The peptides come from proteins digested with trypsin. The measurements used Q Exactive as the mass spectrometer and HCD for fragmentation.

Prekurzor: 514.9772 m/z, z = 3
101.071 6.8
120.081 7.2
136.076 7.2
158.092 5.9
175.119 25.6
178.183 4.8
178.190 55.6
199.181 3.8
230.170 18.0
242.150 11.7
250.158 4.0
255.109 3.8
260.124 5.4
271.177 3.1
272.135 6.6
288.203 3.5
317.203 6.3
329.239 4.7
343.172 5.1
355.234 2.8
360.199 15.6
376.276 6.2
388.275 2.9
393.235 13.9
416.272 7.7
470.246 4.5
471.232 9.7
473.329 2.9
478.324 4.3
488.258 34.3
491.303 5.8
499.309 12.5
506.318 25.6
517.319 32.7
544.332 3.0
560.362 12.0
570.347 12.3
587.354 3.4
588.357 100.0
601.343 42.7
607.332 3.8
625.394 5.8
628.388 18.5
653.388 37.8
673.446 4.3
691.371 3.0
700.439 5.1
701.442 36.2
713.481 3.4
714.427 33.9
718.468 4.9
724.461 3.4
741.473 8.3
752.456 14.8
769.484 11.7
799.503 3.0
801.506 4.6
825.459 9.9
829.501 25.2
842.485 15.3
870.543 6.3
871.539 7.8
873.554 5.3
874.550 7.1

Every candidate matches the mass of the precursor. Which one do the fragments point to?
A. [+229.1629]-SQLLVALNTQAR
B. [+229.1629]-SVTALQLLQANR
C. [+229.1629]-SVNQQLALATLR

B, that is, [+229.1629]-SVTALQLLQANR.

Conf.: secure, 99%
Assignments:
- imm(Q), 101.071
- y1-NH3, 158.092
- y1, 175.119
- tag ion, 230.170
- int LQ, 242.150
- y2-NH3, 272.135
- b1, 317.203
- y3-NH3, 343.172
- int LQL, 355.234
- y3, 360.199
- a2, 388.275
- b2, 416.272
- y4-H2O, 470.246
- y4-NH3, 471.232
- y4, 488.258
- b3-H2O, 499.309
- b3, 517.319
- a4, 560.362
- b4-H2O, 570.347
- b4, 588.357
- y5, 601.343
- a5, 673.446
- b5, 701.442
- y6, 714.427
- a6, 801.506
- y7-NH3, 825.459
- b6, 829.501
- y7, 842.485